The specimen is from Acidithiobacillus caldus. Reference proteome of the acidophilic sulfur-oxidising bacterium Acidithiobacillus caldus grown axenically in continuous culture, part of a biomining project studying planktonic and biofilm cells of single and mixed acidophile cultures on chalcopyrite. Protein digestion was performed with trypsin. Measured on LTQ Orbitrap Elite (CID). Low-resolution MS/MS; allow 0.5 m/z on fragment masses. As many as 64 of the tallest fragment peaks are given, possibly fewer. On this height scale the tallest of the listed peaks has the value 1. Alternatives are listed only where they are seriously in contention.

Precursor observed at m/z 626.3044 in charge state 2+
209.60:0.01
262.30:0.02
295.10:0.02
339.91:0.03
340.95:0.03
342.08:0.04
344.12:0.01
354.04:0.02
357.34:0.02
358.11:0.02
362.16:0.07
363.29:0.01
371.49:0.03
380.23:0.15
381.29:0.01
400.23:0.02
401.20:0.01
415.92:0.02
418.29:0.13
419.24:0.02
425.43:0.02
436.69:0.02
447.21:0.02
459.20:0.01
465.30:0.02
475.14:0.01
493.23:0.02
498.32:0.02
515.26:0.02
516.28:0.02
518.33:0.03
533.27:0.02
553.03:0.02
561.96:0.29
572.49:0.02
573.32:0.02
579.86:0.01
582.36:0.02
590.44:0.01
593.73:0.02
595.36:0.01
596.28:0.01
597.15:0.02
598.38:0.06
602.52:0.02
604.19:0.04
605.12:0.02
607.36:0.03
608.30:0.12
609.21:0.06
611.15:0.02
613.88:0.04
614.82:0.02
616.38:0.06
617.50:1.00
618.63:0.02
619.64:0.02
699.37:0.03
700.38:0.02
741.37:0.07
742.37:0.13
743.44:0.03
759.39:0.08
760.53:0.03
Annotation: 262.30 y2, 418.29 y3, 759.39 y6, 561.96 y9 2+, 380.23 b3, 493.23 b4, 515.26 y4-H2O, 741.37 y6-H2O, 742.37 y6-NH3, 362.16 b3-H2O, 617.50 prec-H2O 2+, 363.29 b3-H2O isotope, 381.29 b3 isotope, 419.24 y3 isotope, 743.44 y6-NH3 isotope, 760.53 y6 isotope
Assignment: ESYIPEDRSR (confident, 99%)
Share of listed intensity explained: 63%
Bonds covered: 5 of 9
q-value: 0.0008
From protein: Ribulose bisphosphate carboxylase large chain (cbbL, A0A1E7YS71)
Protein positions: 343-352
Residues the ladder does not order: S2-Y3, P5-D7, S9-R10